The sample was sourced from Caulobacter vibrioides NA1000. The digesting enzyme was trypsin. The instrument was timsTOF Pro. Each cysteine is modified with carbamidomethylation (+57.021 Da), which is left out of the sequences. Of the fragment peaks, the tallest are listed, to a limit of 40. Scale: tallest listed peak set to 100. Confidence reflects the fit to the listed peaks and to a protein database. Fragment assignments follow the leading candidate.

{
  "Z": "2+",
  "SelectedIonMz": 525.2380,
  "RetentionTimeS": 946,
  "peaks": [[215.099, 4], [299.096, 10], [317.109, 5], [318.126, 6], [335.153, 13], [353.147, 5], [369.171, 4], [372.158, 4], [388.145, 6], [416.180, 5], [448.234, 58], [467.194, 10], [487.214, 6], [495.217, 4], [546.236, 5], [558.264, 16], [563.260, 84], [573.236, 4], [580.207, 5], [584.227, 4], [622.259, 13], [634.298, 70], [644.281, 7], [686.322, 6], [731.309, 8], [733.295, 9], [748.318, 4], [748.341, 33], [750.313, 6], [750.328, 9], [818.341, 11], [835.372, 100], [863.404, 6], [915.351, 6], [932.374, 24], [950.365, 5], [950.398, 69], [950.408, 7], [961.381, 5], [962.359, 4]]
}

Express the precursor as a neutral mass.
The expression (m/z − 1.00728) × 2 evaluates to 1048.461 Da.

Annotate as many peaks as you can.
335.153 y2 +CR, 448.234 y3 +I, 563.260 y4 +D, 634.298 y5 +A, 748.341 y6 +N, 835.372 y7 +S, 950.398 y8 +D, 416.180 b4, 487.214 b5 +A, 318.126 y2-NH3, 546.236 y4-NH3, 731.309 y6-NH3, 818.341 y7-NH3, 467.194 y8-NH3^2, 584.227 b6-H2O, 299.096 int(DSN-H2O), 317.109 int(DSN), 388.145 int(DSNA)

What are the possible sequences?
#1 VDSNADICR - 0.99

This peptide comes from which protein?
Ribonucleoside-diphosphate reductase subunit beta (CCNA_00261, A0A0H3C4U9), residues 149 to 157.

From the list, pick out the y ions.
y2, y3, y4, y5, y6, y7 and y8.

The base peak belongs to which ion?
The ion y7 accounts for m/z 835.372: the last 7 residues (SNADICR), charge 1+.

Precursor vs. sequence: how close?
We calculate m/z 525.2377, so the error is +0.7 ppm.